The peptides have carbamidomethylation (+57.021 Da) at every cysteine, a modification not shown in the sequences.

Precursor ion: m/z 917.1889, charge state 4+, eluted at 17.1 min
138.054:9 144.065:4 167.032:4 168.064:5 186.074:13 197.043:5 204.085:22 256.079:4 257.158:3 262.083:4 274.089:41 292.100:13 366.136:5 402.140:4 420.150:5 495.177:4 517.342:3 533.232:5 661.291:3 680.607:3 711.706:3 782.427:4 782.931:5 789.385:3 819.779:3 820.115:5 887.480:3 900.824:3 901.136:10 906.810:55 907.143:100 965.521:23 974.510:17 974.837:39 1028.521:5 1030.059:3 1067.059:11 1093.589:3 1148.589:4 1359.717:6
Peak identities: nothing assigned
Interpretation: unassigned
Observed mass: 3664.726 Da

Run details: Protease: chymotrypsin. The peptide ions were fragmented by HCD; the mass spectrometer was Q Exactive.